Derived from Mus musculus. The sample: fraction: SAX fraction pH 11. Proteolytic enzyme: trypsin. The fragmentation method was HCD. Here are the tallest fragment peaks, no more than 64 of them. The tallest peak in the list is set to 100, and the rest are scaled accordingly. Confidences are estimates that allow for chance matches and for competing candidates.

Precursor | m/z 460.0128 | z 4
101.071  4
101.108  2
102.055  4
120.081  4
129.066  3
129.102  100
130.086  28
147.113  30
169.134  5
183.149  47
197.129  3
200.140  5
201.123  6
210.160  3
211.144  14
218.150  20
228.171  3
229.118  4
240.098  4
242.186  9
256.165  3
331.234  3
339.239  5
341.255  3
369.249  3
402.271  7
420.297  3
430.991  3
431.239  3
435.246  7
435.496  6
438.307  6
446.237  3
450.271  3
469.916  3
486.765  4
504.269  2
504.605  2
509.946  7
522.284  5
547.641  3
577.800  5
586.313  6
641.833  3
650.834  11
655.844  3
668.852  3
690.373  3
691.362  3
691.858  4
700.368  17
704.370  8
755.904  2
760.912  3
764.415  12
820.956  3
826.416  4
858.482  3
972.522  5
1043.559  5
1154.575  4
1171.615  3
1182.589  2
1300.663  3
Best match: VPLKVEQANNARDALAK
Estimated probability: 0.99
Formula: C79H137N25O25; Calculated monoisotopic mass: 1836.0217 Da; Protein match: Unconventional myosin-VI (Myo6, Q64331); Position in protein: 409-425; Protein's organism: Mus musculus; Precursor neutral mass: 1836.022 Da
Assignments: 147.11 y1; 218.15 y2; 331.23 y3; 402.27 y4; 858.48 y8; 972.52 y9; 486.77 y9++; 1043.56 y10; 522.28 y10++; 1171.62 y11; 586.31 y11++; 1300.66 y12; 650.83 y12++; 700.37 y13++; 764.42 y14++; 509.95 y14+++; 820.96 y15++; 547.64 y15+++; 435.25 y16++++; 197.13 b2; 438.31 b4; 129.10 y1-H2O; 130.09 y1-NH3; 200.14 y2-H2O; 201.12 y2-NH3; 577.80 y11-NH3++; 641.83 y12-H2O++; 691.36 y13-H2O++; 691.86 y13-NH3++; 755.90 y14-NH3++; 420.30 b4-H2O; 211.14 b4-NH3++; 169.13 a2; 228.17 internal KV; 229.12 internal VE; 242.19 internal LK; 256.17 internal ALA; 339.24 internal PLK; 341.26 internal LKV; 101.07 Imm-Q; 101.11 Imm-K; 102.06 Imm-E; 435.50 y16++++ 13C